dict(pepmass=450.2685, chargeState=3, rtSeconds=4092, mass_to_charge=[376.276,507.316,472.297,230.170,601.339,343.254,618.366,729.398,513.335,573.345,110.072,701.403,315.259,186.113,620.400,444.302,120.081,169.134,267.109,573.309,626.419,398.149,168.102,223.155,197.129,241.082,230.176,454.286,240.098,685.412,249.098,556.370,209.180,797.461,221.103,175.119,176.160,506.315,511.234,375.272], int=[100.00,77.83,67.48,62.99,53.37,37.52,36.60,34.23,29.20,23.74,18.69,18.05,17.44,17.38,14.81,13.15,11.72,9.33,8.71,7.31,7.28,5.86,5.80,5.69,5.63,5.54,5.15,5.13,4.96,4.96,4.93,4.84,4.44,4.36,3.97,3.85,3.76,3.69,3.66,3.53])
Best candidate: [+229.1629]-LEEQLMK[+229.1629]
Probability correct: 0.99
Formula: C54[13C]8H107N11[15N]2O17S; Theoretical neutral mass: 1347.7838 Da; Precursor mass error: -0.1 ppm; Cleavages seen: 6 of 6; Protein match: DNA topoisomerase 1 (TOP1, P11387); Location: 694-700; Taxon: Homo sapiens; Observed mass: 1347.784 Da; Order not shown by the fragments: none
Ions assigned: intact tag at 230.170; a1 at 315.259; b1 at 343.254; y1 at 376.276; a2 at 444.302; b2-H2O at 454.286; b2 at 472.297; y2 at 507.316; a3 at 573.345; b3 at 601.339; y3 at 620.400; a4 at 701.403; b4 at 729.398

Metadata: Origin (species): Homo sapiens. Proteins were cut into peptides with trypsin. Spectra were acquired by HCD fragmentation; the instrument was Q Exactive HF.